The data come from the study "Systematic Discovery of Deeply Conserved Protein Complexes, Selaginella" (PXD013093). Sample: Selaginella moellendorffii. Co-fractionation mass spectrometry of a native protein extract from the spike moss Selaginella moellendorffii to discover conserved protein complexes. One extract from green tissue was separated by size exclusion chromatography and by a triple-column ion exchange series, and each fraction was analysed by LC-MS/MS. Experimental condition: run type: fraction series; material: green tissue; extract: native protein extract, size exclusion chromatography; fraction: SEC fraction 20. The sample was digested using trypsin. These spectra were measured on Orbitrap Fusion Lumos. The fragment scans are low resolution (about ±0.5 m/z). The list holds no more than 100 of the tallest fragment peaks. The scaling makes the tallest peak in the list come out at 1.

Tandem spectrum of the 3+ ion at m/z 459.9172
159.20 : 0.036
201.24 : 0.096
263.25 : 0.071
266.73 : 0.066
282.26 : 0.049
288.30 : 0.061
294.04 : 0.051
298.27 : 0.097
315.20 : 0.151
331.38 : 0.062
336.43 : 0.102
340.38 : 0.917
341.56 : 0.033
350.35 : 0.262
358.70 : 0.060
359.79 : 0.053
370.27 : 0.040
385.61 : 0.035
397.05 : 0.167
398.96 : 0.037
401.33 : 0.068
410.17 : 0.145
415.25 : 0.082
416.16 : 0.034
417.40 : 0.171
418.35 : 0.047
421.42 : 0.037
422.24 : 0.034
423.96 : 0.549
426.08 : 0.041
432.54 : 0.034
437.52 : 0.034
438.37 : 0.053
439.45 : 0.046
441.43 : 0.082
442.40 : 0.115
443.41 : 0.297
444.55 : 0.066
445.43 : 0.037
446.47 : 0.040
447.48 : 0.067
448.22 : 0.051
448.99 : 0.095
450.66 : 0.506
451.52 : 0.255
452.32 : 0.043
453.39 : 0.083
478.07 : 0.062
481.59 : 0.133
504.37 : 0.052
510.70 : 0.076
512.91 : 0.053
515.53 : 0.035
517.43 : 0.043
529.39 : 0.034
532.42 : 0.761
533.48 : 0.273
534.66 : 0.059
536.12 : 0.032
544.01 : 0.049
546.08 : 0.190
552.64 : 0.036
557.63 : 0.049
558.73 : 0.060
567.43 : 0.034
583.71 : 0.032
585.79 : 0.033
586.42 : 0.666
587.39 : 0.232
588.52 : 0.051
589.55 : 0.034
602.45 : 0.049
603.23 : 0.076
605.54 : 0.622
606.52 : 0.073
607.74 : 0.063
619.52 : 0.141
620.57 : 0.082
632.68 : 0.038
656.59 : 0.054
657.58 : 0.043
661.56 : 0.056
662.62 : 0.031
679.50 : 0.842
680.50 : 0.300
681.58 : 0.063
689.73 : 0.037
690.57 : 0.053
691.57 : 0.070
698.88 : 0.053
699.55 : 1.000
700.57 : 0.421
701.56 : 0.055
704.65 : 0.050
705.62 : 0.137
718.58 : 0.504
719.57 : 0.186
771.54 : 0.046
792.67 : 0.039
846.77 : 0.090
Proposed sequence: KGVTEALFDEIR [secure]
Monoisotopic mass: 1376.7300 Da; Precursor mass error: -0.2 ppm; Intensity explained: 50%; Bonds covered: 5 of 11; Precursor neutral mass: 1376.730 Da; Order taken from the database: K1-A6, I11-R12
Interpreted peaks: y2 288.30, y5(2+) 340.38, b7(2+) 350.35, y6(2+) 397.05, y3 417.40, y3+i 418.35, b8(2+) 423.96, b9(2+) 481.59, y4 532.42, y4+i 533.48, b10(2+) 546.08, b6 586.42, b6+i 587.39, y5 679.50, y5+i 680.50, b7 699.55, b7+i 700.57